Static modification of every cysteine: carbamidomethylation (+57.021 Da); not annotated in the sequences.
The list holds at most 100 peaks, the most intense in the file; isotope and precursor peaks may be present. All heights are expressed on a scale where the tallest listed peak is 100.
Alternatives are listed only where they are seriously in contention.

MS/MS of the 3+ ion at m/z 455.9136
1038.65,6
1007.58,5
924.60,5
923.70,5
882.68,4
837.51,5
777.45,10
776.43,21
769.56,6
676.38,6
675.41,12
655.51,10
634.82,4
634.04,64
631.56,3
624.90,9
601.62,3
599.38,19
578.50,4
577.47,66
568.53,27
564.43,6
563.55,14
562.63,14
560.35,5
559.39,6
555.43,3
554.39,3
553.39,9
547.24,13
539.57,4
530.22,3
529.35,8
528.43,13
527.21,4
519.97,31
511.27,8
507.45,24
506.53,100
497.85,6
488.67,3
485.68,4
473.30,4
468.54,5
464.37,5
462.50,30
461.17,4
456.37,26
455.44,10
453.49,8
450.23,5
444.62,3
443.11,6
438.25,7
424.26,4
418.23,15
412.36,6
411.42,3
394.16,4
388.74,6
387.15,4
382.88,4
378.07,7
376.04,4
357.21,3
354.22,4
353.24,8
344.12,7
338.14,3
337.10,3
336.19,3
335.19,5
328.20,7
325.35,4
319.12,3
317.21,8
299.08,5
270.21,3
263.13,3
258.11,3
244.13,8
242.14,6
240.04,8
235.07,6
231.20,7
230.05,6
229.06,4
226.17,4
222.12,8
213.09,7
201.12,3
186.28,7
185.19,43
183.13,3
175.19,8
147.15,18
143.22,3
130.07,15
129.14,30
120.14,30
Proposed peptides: {"VLDDFTKETGIK": "confident"}
Mods: none | Share of listed intensity explained: 43% | Backbone bonds with an ion: 10 of 11 | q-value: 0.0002 | Measured neutral mass: 1364.719 Da | Stretches of unproven order: G10-I11
Marked peaks: 577.47 y10++, 634.04 y11++, 185.19 a2, 519.97 y9++, 462.50 y8++, 120.14 imm. F, 129.14 y1-H2O, 776.43 y7, 147.15 y1, 418.23 y4, 547.24 y5, 675.41 y6, 777.45 y7 M+1, 624.90 y11-H2O++, 511.27 y9-NH3++ or y9-H2O++, 222.12 b4++, 317.21 y3, 213.09 b2, 328.20 b3, 676.38 y6 M+1, 388.74 y7++, 242.14 y2-H2O, 443.11 b4

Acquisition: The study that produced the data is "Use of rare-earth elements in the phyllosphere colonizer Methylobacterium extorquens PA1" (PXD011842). Origin (species): Methylorubrum extorquens PA1. Protein cleavage by trypsin. How were the spectra acquired? On Orbitrap Fusion, using HCD. MS2 resolution: low (0.5 m/z tolerance).